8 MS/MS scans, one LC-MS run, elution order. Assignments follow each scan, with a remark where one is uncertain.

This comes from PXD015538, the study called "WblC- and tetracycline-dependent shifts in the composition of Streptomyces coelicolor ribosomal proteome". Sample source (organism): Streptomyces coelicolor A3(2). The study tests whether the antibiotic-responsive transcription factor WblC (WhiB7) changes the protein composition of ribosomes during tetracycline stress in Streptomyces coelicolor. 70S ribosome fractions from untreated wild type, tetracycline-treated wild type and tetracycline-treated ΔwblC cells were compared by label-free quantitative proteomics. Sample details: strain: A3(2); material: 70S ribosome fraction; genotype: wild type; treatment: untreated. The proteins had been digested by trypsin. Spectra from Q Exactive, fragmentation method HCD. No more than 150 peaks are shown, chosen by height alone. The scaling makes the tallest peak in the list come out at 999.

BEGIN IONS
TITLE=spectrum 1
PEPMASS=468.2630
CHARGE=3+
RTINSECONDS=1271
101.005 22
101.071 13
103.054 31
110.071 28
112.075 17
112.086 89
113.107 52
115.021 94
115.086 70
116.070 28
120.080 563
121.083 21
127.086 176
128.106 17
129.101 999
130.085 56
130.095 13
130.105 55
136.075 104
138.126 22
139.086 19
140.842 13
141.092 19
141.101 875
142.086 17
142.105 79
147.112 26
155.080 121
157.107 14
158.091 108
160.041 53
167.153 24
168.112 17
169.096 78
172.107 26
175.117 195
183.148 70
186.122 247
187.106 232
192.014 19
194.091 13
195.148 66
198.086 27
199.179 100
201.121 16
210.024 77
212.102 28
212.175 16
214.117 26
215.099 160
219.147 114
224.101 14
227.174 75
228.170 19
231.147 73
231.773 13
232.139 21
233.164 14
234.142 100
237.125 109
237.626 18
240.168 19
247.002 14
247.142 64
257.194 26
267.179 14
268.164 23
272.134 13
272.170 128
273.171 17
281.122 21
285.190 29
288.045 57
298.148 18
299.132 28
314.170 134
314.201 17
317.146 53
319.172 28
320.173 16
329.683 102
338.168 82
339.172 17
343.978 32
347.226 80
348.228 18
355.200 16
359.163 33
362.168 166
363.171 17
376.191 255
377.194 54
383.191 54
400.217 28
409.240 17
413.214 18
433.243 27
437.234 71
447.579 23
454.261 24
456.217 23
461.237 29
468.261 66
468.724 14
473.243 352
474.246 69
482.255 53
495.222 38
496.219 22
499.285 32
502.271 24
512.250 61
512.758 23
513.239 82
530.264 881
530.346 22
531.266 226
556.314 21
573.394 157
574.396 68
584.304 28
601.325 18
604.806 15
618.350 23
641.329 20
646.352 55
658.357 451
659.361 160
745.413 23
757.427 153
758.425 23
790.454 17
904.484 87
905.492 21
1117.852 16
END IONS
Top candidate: [Carbamidomethyl]-KVDVFVKGPGSGR, probability 0.40; K[Carbamidomethyl]VDVFVKGPGSGR, probability 0.35
These differ only in where the modification sits.
What each peak is (first sequence): 175.117 = y1; 232.139 = y2; 319.172 = y3; 376.191 = y4; 473.243 = y5; 237.125 = y5(2+); 530.264 = y6; 658.357 = y7; 329.683 = y7(2+); 757.427 = y8; 904.484 = y9; 186.122 = b1; 285.190 = b2; 400.217 = b3; 499.285 = b4; 646.352 = b5; 745.413 = b6; 157.107 = y1-H2O; 158.091 = y1-NH3; 359.163 = y4-NH3; 456.217 = y5-NH3; 512.250 = y6-H2O; 513.239 = y6-NH3; 641.329 = y7-NH3; 267.179 = b2-H2O; 268.164 = b2-NH3; 383.191 = b3-NH3; 482.255 = b4-NH3; 257.194 = a2; 468.261 = prec(3+); 127.086 = int GP-CO; 155.080 = int GP; 187.106 = int VD-CO; 212.102 = int GPG; 215.099 = int VD; 219.147 = int VF-CO; 228.170 = int VK; 247.142 = int VF; 299.132 = int GPGS; 314.170 = int VDV; 362.168 = int DVF; 461.237 = int VDVF; 112.086 = R-NH3 immonium; 120.080 = F immonium; 121.083 = F immonium 13C; 237.626 = y5(2+) 13C; 363.171 = int DVF 13C; 377.194 = y4 13C; 474.246 = y5 13C; 531.266 = y6 13C; 659.361 = y7 13C; 758.425 = y8 13C; 905.492 = y9 13C

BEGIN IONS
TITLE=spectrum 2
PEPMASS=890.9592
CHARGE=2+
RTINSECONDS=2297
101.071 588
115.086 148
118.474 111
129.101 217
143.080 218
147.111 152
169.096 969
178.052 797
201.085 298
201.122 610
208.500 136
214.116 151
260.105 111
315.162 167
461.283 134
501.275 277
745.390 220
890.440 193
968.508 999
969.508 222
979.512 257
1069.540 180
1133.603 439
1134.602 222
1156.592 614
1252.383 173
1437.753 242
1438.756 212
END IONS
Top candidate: AAAEPAISTPEQLPAASR via the M+1 peak, probability 0.90
Molecular formula: C76H126N22O27; Species: Streptomyces coelicolor
What each peak is: 501.275 = y5; 968.508 = y9; 1069.540 = y10; 1156.592 = y11; 1437.753 = y14; 143.080 = b2; 214.116 = b3; 115.086 = a2; 101.071 = Q immonium; 969.508 = y9 13C; 1438.756 = y14 13C

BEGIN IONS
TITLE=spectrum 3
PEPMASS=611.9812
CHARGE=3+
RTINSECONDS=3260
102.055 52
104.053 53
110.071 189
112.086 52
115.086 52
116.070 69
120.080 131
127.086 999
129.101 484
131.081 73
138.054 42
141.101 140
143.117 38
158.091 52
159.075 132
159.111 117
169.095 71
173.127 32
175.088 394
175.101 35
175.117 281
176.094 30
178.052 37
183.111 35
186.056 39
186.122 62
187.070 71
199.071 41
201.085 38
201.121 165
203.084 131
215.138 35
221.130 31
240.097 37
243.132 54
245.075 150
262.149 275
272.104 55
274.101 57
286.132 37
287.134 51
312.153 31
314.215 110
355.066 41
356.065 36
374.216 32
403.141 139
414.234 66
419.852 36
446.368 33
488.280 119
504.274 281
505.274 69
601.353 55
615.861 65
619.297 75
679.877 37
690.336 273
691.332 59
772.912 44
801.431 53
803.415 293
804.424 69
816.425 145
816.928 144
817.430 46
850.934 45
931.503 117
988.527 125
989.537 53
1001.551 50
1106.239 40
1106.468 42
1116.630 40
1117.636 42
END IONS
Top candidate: AMSADEIKK[Carbamidomethyl]LADLESR, probability 0.50; AMSADEIK[Carbamidomethyl]KLADLESR, probability 0.25
These differ only in where the modification sits.
What each peak is (first sequence): 175.117 = y1; 262.149 = y2; 504.274 = y4; 619.297 = y5; 690.336 = y6; 803.415 = y7; 988.527 = y8; 1116.630 = y9; 679.877 = y11(2+); 772.912 = y13(2+); 816.425 = y14(2+); 203.084 = b2; 158.091 = y1-NH3; 272.104 = b3-H2O; 175.088 = a2; 274.101 = int SAD; 403.141 = int SADE; 102.055 = E immonium; 104.053 = M immonium; 112.086 = R-NH3 immonium; 176.094 = a2 13C; 505.274 = y4 13C; 804.424 = y7 13C; 816.928 = y14(2+) 13C; 817.430 = y14(2+) 13C2; 989.537 = y8 13C; 1117.636 = y9 13C

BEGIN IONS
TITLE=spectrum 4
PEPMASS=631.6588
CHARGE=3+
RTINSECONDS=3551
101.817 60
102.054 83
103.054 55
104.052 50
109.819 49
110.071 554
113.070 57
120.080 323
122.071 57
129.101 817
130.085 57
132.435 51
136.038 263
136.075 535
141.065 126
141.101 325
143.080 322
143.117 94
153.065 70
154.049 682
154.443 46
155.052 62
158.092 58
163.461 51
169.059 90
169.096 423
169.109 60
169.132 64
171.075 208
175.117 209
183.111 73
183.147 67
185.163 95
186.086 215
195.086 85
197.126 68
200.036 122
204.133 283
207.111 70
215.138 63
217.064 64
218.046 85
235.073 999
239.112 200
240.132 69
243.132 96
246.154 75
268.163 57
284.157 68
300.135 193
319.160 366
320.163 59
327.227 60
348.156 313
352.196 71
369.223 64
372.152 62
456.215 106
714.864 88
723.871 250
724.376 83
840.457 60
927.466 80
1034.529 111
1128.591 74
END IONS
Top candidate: SM[Oxidation]IVPAMLGHTIAVHN[Deamidated]GK, probability 0.90
Molecular formula: C82H137N23O24S2; Species: Streptomyces coelicolor
What each peak is: 204.133 = y2; 319.160 = y3; 456.215 = y4; 840.457 = y8; 1034.529 = y10; 723.871 = y14(2+); 235.073 = b2; 348.156 = b3; 129.101 = y1-H2O; 130.085 = y1-NH3; 714.864 = y14-H2O(2+); 171.075 = b2-CH4SO; 217.064 = b2-H2O; 284.157 = b3-CH4SO; 268.163 = int VPA; 300.135 = int PAM; 352.196 = int HTI; 104.052 = M immonium; 110.071 = H immonium; 320.163 = y3 13C; 724.376 = y14(2+) 13C

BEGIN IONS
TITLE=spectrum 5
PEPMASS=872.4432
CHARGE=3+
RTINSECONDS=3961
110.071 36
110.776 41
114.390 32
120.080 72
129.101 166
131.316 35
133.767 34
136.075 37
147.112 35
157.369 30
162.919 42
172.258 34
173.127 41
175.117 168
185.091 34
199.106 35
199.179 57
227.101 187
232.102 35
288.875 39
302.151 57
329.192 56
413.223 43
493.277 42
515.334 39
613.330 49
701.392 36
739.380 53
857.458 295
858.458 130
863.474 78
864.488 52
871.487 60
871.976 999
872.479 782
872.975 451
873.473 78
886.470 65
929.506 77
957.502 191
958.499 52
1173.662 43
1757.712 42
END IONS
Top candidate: TVVRDPAFAPELTGSTDPFTVHTR via the M+1 peak, probability 0.90
Molecular formula: C116H180N32O37; Species: Streptomyces coelicolor
What each peak is: 175.117 = y1; 413.223 = y3; 613.330 = y5; 857.458 = y7; 886.470 = b8; 957.502 = b9; 173.127 = a2; 929.506 = a9; 110.071 = H immonium; 120.080 = F immonium; 858.458 = y7 13C; 958.499 = b9 13C

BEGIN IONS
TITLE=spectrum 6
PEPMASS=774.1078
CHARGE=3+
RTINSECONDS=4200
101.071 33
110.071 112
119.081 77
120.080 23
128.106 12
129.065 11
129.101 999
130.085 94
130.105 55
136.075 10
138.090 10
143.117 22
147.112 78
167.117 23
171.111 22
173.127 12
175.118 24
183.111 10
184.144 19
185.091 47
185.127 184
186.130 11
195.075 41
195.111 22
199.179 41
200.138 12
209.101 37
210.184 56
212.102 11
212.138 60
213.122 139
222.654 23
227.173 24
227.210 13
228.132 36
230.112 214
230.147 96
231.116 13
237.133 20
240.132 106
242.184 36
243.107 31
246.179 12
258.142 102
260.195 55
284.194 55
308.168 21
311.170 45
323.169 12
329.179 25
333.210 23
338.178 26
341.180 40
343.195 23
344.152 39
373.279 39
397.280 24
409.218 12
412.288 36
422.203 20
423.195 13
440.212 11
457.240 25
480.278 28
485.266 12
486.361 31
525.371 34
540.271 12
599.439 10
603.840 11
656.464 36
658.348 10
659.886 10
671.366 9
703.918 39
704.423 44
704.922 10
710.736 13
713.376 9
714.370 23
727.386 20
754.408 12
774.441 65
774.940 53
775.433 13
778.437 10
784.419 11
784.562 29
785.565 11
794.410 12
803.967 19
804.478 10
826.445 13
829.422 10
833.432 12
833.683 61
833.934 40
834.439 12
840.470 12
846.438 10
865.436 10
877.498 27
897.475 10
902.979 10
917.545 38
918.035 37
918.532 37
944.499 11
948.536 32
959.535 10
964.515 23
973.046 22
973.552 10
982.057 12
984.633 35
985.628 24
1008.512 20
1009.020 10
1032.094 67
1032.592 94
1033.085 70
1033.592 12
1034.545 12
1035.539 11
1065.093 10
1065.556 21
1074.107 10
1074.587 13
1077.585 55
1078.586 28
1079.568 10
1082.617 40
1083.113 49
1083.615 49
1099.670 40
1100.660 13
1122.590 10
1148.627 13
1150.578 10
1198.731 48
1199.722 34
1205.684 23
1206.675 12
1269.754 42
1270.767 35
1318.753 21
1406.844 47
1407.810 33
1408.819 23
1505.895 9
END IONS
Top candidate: [Carbamidomethyl]-VTTQNLTVHAVDAEKGLLLIK, probability 0.90
Molecular formula: C103H178N28O32; Species: Streptomyces coelicolor
What each peak is: 147.112 = y1; 260.195 = y2; 373.279 = y3; 486.361 = y4; 599.439 = y5; 656.464 = y6; 784.562 = y7; 984.633 = y9; 1099.670 = y10; 1198.731 = y11; 1269.754 = y12; 1406.844 = y13; 703.918 = y13(2+); 1505.895 = y14; 803.967 = y15(2+); 917.545 = y17(2+); 1032.094 = y19(2+); 1082.617 = y20(2+); 258.142 = b2; 714.370 = b6; 1122.590 = b10; 130.085 = y1-NH3; 242.184 = y2-H2O; 973.046 = y18-NH3(2+); 1074.107 = y20-NH3(2+); 240.132 = b2-H2O; 341.180 = b3-H2O; 897.475 = b8-NH3; 129.101 = a1; 230.147 = a2; 143.117 = int AV-CO; 171.111 = int AV; 199.179 = int LL-CO; 200.138 = int NL-CO; 209.101 = int HA; 212.102 = int TQ-H2O; 227.173 = int LL; 228.132 = int NL; 230.112 = int TQ; 237.133 = int VH; 243.107 = int QN; 284.194 = int GLL; 308.168 = int VHA; 311.170 = int NLT-H2O; 329.179 = int NLT; 338.178 = int TVH; 344.152 = int TQN; 397.280 = int GLLL; 409.218 = int TVHA; 412.288 = int KGLL; 423.195 = int HAVD; 457.240 = int TQNL; 101.071 = Q immonium; 110.071 = H immonium; 130.105 = a1 13C; 231.116 = int TQ 13C; 704.423 = y13(2+) 13C; 704.922 = y13(2+) 13C2; 785.565 = y7 13C; 973.552 = y18-NH3(2+) 13C; 985.628 = y9 13C; 1032.592 = y19(2+) 13C; 1033.085 = y19(2+) 13C2; 1033.592 = y19(2+) 13C3; 1083.113 = y20(2+) 13C; 1083.615 = y20(2+) 13C2; 1270.767 = y12 13C

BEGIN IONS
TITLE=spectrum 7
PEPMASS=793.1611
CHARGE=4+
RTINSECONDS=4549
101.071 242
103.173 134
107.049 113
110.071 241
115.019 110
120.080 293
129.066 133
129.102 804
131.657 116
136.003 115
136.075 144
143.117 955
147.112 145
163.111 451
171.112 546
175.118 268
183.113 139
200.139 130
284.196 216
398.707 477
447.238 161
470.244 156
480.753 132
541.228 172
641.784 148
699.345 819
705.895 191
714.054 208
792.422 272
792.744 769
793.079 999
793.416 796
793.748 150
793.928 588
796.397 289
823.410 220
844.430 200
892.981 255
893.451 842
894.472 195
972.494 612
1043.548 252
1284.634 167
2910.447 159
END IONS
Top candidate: AVQLGLIAHC[Carbamidomethyl]ELMGDRVAIIDPPPNQNAR via the M+1 peak, probability 0.55
What each peak is: 175.118 = y1; 699.345 = y6; 796.397 = y7; 398.707 = y7(2+); 893.451 = y8; 447.238 = y8(2+); 171.112 = b2; 894.472 = b25(3+); 470.244 = y4-H2O; 143.117 = a2; 284.196 = int LGL; 101.071 = Q immonium; 110.071 = H immonium

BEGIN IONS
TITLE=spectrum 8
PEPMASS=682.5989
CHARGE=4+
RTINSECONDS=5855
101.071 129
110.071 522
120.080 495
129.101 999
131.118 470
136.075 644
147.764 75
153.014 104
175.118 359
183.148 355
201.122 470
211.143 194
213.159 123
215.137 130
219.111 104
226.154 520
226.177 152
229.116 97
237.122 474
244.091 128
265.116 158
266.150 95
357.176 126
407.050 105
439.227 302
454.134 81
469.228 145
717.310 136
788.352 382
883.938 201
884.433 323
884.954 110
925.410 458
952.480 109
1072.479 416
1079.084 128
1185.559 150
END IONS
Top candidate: LQDITYPKPLEELLFHAYDTYR via the M+2 peak, probability 0.90
Molecular formula: C128H189N29O37; Species: Streptomyces coelicolor
What each peak is: 175.118 = y1; 439.227 = y3; 717.310 = y5; 788.352 = y6; 925.410 = y7; 1072.479 = y8; 1185.559 = y9; 883.938 = y14(2+); 357.176 = b3; 183.148 = int PL-CO; 201.122 = int DI-CO; 211.143 = int PL; 215.137 = int IT; 226.154 = int PK; 229.116 = int DI; 237.122 = int TY-CO; 244.091 = int QD; 265.116 = int TY; 469.228 = int PLEE; 101.071 = Q immonium; 110.071 = H immonium; 120.080 = F immonium; 136.075 = Y immonium; 884.433 = y14(2+) 13C